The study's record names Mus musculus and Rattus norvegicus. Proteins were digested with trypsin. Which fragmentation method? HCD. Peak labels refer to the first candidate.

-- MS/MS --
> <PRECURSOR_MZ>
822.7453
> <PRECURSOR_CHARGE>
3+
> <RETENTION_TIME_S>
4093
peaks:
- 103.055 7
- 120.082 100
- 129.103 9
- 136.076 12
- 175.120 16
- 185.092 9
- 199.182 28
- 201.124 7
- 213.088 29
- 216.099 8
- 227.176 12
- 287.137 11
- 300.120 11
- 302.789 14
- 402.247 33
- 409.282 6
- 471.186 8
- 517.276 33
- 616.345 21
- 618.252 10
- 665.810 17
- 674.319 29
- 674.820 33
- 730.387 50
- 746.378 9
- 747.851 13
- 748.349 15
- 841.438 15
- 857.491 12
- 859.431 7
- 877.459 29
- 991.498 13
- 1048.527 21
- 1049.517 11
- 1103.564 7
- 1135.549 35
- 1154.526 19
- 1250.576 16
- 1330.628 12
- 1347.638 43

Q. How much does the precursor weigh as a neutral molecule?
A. 2465.214 Da, where the mass equals 3 times (m/z − 1.00728).

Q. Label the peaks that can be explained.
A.
* 120.082 = Imm-F
* 730.387 = y6+
* 1347.638 = y12+
* 1135.549 = y10+
* 402.247 = y3+
* 517.276 = y4+
* 674.820 = y12++ 13C
* 877.459 = y7+
* 674.319 = y12++
* 213.088 = internal-PD
* 199.182 = a2+
* 616.345 = y5+
* 1048.527 = y9+
* 665.810 = y12-NH3++
* 175.120 = y1+
* 1250.576 = y11+
* 748.349 = y13++ 13C
* 841.438 = b8-H2O+
* 991.498 = y8+
* 747.851 = y13++
* 227.176 = b2+
* 1330.628 = y12-NH3+
* 300.120 = internal-PDS
* 287.137 = internal-SQA
* 618.252 = internal-PDSGNF
* 185.092 = internal-PD-CO
* 216.099 = internal-SQ
* 471.186 = internal-PDSGN
* 859.431 = b8+
* 201.124 = internal-IS

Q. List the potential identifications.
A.
  LISQAC[Carbamidomethyl]VSIFPDSGNFNVDNIR: very high

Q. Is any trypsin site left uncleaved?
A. No missed cleavages.